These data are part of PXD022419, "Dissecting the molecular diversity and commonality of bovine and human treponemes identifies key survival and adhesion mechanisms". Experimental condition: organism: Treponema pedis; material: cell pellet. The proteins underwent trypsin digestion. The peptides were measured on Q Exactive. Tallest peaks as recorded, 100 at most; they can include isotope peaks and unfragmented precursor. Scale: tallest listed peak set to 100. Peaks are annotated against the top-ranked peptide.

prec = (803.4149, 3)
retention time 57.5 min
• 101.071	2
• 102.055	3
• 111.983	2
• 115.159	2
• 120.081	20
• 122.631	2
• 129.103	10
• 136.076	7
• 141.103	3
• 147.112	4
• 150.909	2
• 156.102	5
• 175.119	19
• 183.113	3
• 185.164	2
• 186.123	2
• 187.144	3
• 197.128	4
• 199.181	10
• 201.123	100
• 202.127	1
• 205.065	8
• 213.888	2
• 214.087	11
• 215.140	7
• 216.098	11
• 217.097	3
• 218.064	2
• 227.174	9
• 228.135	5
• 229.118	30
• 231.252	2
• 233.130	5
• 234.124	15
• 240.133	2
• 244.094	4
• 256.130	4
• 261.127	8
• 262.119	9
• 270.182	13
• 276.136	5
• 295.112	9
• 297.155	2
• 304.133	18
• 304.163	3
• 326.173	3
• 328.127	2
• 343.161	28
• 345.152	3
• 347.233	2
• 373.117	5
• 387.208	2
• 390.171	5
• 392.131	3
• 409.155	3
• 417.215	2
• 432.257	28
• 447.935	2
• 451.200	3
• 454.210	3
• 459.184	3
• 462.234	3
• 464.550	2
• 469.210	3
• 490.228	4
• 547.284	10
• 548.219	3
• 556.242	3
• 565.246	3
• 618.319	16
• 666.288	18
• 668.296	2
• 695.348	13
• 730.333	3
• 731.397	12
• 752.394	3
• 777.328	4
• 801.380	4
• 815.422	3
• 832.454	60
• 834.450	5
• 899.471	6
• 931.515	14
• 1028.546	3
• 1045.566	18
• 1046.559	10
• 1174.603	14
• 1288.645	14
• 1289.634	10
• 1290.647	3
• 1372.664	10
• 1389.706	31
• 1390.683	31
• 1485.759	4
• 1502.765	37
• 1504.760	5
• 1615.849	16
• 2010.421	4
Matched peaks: imm. E (102.055), imm. F (120.081), y1+ (175.119), internal-IT-CO (187.144), internal-IT-H2O (197.128), internal-II-CO (199.181), a2+ (201.123), a2+ isotope (202.127), internal-M[Oxidation]G (205.065), internal-IT (215.140), internal-TN (216.098), internal-II (227.174), internal-IN (228.135), b2+ (229.118), internal-NF-CO (234.124), internal-NE (244.094), internal-NF (262.119), internal-GVI (270.182), internal-FM[Oxidation] (295.112), internal-M[Oxidation]GV (304.133), y2+ (304.163), b3+ (343.161), internal-NFM[Oxidation] (409.155), internal-M[Oxidation]GVI (417.215), y3+ (432.257), internal-FM[Oxidation]GV (451.200), internal-TNEN (459.184), a4+ (462.234), b4+ (490.228), y4+ (547.284), y5+ (618.319), y12++ (695.348), y6+ (731.397), y7-NH3+ (815.422), y7+ (832.454), y8+ (931.515), y9-NH3+ (1028.546), y9+ (1045.566), y10+ (1174.603), y11+ (1288.645), y12-NH3+ (1372.664), y12+ (1389.706), y13-NH3+ (1485.759), y13+ (1502.765), y14+ (1615.849)
Possible sequences:
1. DINFM[Oxidation]GVIITNENVTLADKER, probability 99%
Modified residues: oxidation on M5
Formula: C103H170N28O36S
Monoisotopic mass: 2407.2053 Da
Precursor error: +7.3 ppm
Cleavages seen: 17 of 20
From protein: Glycine reductase complex proprotein GrdE2 (grdE-2, S6A1E5)
Position in protein: 259-279
Precursor neutral mass: 2407.223 Da
Another precursor seems to contribute: M[Oxidation]LEPSVGAVNLEDIQQPDC[Carbamidomethyl]FK, 3+, precursor 802.72. Ions: y1+ (147.112), b2+ (261.127), b3+ (390.171), y3+ (454.210), y5+ (666.288), b8+ (801.380)